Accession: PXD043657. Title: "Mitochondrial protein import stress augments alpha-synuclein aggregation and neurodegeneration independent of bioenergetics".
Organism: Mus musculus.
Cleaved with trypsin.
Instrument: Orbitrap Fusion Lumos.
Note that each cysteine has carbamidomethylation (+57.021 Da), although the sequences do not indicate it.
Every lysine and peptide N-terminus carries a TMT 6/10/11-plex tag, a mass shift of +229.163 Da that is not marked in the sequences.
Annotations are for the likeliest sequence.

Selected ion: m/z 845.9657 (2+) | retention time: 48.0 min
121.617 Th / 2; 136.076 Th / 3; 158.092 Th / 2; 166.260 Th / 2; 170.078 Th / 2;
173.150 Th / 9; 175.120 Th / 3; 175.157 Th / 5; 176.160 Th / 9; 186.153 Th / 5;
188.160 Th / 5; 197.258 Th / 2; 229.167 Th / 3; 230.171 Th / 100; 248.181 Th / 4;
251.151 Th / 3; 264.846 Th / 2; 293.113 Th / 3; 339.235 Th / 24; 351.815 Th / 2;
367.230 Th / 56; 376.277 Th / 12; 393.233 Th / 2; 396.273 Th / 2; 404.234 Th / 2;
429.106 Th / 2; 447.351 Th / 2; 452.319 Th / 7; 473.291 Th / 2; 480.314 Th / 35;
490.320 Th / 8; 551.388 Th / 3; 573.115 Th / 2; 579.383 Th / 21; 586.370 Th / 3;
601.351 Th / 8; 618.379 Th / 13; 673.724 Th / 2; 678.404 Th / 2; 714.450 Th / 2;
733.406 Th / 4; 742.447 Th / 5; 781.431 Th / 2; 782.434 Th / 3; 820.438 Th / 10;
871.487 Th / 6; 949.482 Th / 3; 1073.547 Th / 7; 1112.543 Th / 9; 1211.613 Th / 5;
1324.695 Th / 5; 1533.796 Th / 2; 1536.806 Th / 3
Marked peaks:
y1 376.28
y2 490.32
y3 618.38
y4 733.41
y5 820.44
y6 949.48
y7 1112.54
y8 1211.61
y9 1324.70
b1 367.23
b2 480.31
b3 579.38
b4 742.45
b5 871.49
b7 1073.55
y2-NH3 473.29
y3-NH3 601.35
a1 339.24
a2 452.32
a3 551.39
a4 714.45
int. YE 293.11
imm. Y 136.08
whole tag 230.17
Peptide matches:
1) HLVYESDQNK | 99%
PTMs: only the fixed ones
Molecular formula: C69[13C]8H121N17[15N]2O23
Calculated mass: 1689.9092 Da
Error: +4.5 ppm
Explained intensity: 80%
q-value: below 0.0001
Protein: Calumenin (Calu, O35887)
Protein positions: 272-281
Organism: Mus musculus
Measured neutral mass: 1689.917 Da
Order taken from the database: none